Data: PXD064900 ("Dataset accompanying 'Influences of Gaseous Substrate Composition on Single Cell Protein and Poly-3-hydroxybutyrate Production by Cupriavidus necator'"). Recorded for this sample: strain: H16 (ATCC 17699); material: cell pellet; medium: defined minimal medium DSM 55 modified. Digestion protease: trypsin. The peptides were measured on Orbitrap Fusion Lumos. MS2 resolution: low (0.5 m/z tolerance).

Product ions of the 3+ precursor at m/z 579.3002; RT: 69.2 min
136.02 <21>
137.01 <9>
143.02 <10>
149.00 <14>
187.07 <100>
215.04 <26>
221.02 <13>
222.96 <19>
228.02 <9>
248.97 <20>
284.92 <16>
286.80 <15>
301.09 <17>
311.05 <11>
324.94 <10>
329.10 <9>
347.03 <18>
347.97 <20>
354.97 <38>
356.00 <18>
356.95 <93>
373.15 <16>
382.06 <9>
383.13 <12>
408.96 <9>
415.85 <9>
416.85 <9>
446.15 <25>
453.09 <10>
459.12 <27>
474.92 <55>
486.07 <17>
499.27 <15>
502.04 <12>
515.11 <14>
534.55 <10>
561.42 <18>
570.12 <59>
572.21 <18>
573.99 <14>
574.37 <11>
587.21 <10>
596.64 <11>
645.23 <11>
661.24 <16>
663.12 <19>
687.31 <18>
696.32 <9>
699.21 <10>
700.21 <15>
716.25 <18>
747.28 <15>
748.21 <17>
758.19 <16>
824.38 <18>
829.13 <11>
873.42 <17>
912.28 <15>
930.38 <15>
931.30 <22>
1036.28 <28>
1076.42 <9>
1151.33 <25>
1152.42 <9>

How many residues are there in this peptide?
15 residues in total.

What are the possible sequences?
TLIEKDPDYSQVTAR
Chance of being right: 0.99
Not ruled out: nothing close

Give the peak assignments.
136.02 -> Imm-Y | 187.07 -> a2 | 215.04 -> b2 | 228.02 -> y2-H2O | 329.10 -> y3-H2O | 347.03 -> y3 | 446.15 -> y4 | 574.37 -> y5 | 661.24 -> y6 | 700.21 -> b6 | 824.38 -> y7 | 912.28 -> b8 | 1036.28 -> y9 | 1151.33 -> y10 | 1152.42 -> y10 13C

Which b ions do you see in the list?
b2, b6 and b8.

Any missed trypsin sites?
1, C-terminal to K5.

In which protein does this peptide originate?
Ribonucleoside-diphosphate reductase (nrdA, Q0K6R1), residues 217 to 231.